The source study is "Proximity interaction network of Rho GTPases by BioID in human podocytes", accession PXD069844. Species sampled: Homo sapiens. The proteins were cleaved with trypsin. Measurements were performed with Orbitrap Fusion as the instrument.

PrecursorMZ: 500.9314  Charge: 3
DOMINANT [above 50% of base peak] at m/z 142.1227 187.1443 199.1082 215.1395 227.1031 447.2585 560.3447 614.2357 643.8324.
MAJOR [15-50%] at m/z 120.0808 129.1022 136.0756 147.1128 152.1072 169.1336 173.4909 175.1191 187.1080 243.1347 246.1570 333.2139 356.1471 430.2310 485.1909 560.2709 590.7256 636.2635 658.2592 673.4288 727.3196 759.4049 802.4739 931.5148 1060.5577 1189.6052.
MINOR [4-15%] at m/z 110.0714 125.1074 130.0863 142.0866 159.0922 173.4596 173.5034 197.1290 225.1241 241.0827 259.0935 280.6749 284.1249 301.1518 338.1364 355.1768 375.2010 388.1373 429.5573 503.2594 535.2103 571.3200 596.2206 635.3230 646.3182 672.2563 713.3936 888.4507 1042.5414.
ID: LTPEEEEILNK[Carboxymethyl]K (confidence 75%)
Observed mass: 1499.772 Da
Assigned peaks: 129.1022 y1-H2O, 130.0863 y1-NH3, 147.1128 y1, 187.1443 a2, 197.1290 b2-H2O, 199.1082 internal TP, 215.1395 b2, 225.1241 internal EI-H2O, 227.1031 internal PE, 241.0827 internal EE-H2O, 243.1347 internal EI, 259.0935 internal EE, 280.6749 y4²⁺, 301.1518 internal NK[Carboxymethyl], 333.2139 y2, 338.1364 internal PEE-H2O, 356.1471 internal PEE, 388.1373 internal EEE, 429.5573 y10³⁺, 430.2310 y3-NH3, 447.2585 y3, 485.1909 internal PEEE, 560.3447 y4, 614.2357 internal PEEEE, 635.3230 y10-NH3²⁺, 643.8324 y10²⁺, 673.4288 y5, 727.3196 internal PEEEEI, 802.4739 y6, 931.5148 y7, 1042.5414 y8-H2O, 1060.5577 y8, 1189.6052 y9